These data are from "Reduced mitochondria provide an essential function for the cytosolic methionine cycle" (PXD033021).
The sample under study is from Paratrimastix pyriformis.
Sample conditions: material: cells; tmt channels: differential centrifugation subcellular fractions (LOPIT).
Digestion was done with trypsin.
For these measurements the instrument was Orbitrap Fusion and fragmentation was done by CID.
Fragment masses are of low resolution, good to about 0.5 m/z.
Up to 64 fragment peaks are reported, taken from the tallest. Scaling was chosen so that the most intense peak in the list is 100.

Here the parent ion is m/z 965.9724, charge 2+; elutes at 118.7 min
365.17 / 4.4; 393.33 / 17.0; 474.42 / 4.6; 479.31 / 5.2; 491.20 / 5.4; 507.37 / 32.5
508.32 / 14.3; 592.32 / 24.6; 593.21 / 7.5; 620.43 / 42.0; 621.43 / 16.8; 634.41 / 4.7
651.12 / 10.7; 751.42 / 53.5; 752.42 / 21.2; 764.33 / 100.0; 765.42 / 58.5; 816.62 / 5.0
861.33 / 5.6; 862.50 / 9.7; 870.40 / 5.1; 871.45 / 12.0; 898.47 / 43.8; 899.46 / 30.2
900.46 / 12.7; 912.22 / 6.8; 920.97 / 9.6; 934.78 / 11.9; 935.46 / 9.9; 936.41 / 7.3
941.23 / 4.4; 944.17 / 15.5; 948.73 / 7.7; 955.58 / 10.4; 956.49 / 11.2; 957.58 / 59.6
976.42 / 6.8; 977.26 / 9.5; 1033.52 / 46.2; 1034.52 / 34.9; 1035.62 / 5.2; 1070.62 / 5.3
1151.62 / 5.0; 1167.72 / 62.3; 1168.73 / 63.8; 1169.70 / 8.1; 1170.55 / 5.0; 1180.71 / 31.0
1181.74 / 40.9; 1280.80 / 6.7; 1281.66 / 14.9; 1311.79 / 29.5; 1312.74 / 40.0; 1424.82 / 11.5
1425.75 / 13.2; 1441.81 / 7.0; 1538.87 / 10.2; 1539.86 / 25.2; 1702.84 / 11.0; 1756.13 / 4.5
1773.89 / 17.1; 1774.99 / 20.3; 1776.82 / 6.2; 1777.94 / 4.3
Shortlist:
#1 [+229.1629]-YNIMFGPDIC[+57.0215]GTGTR [99%]
Modifications: a TMT 6/10/11-plex tag on the N-terminus and carbamidomethylation on C10 | Error: +1.2 ppm | Bonds covered: 9 of 14 | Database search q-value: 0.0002 | Source protein: Calnexin 1 (PAPYR_8154, A0ABQ8UFE8) | Protein positions: 167-181 | Residues the ladder does not order: P7-D8, G11-R15
Annotated peaks:
365.17 / 4.4 "a1+"; 393.33 / 17.0 "b1+"; 474.42 / 4.6 "y5-NH3+"; 479.31 / 5.2 "a2+"; 491.20 / 5.4 "y5+"; 507.37 / 32.5 "b2+"
508.32 / 14.3 "b2+ 13C"; 592.32 / 24.6 "a3+"; 593.21 / 7.5 "unassigned"; 620.43 / 42.0 "b3+"; 621.43 / 16.8 "b3+ 13C"; 634.41 / 4.7 "y6-NH3+"
651.12 / 10.7 "y6+"; 751.42 / 53.5 "b4+"; 752.42 / 21.2 "b4+ 13C"; 764.33 / 100.0 "y7+"; 765.42 / 58.5 "y7+ 13C"; 816.62 / 5.0 "unassigned"
861.33 / 5.6 "y8-H2O+"; 862.50 / 9.7 "y8-NH3+"; 870.40 / 5.1 "a5+"; 871.45 / 12.0 "unassigned"; 898.47 / 43.8 "b5+"; 899.46 / 30.2 "b5+ 13C"
900.46 / 12.7 "unassigned"; 912.22 / 6.8 "unassigned"; 920.97 / 9.6 "unassigned"; 934.78 / 11.9 "unassigned"; 935.46 / 9.9 "unassigned"; 936.41 / 7.3 "unassigned"
941.23 / 4.4 "unassigned"; 944.17 / 15.5 "unassigned"; 948.73 / 7.7 "unassigned"; 955.58 / 10.4 "b6+"; 956.49 / 11.2 "unassigned"; 957.58 / 59.6 "unassigned"
976.42 / 6.8 "y9+"; 977.26 / 9.5 "unassigned"; 1033.52 / 46.2 "y10+"; 1034.52 / 34.9 "y10+ 13C"; 1035.62 / 5.2 "unassigned"; 1070.62 / 5.3 "unassigned"
1151.62 / 5.0 "unassigned"; 1167.72 / 62.3 "b8+"; 1168.73 / 63.8 "unassigned"; 1169.70 / 8.1 "unassigned"; 1170.55 / 5.0 "unassigned"; 1180.71 / 31.0 "y11+"
1181.74 / 40.9 "unassigned"; 1280.80 / 6.7 "b9+"; 1281.66 / 14.9 "unassigned"; 1311.79 / 29.5 "y12+"; 1312.74 / 40.0 "unassigned"; 1424.82 / 11.5 "y13+"
1425.75 / 13.2 "unassigned"; 1441.81 / 7.0 "unassigned"; 1538.87 / 10.2 "y14+"; 1539.86 / 25.2 "unassigned"; 1702.84 / 11.0 "unassigned"; 1756.13 / 4.5 "unassigned"
1773.89 / 17.1 "unassigned"; 1774.99 / 20.3 "unassigned"; 1776.82 / 6.2 "unassigned"; 1777.94 / 4.3 "unassigned"